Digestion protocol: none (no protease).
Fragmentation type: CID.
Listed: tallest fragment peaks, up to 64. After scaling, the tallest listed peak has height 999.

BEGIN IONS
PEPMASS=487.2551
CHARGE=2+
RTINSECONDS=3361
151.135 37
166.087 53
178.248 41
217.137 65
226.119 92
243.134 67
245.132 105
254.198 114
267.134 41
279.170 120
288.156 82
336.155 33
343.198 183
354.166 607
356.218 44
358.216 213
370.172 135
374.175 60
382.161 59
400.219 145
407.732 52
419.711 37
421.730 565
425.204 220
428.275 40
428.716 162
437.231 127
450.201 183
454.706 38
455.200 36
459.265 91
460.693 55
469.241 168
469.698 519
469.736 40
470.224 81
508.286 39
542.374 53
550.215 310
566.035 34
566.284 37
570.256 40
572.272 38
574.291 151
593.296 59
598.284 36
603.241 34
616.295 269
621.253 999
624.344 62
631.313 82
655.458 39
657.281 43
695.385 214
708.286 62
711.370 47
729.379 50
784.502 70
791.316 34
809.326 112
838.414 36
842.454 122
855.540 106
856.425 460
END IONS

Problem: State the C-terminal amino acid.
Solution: Valine (V).

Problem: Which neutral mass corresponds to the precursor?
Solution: The calculation (m/z − 1.00728) × 2 returns 972.496 Da.

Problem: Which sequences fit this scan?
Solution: MLIESGPQV
Chance of being right: 99%

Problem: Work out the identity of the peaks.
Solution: 217.137 (a2); 245.132 (b2); 343.198 (y3); 356.218 (int. LIE); 358.216 (b3); 370.172 (int. SGPQ); 400.219 (y4); 470.224 (y5-NH3); 574.291 (b5); 598.284 (y6-H2O); 616.295 (y6); 631.313 (b6); 711.370 (y7-H2O); 729.379 (y7); 838.414 (b8-H2O); 856.425 (b8)
Apparently also in the isolation window: AESDFASTF, 2+, precursor 487.71. Ions: 166.087 (y1); 267.134 (y2); 354.166 (y3); 425.204 (y4); 550.215 (b5); 572.272 (y5); 621.253 (b6); 708.286 (b7)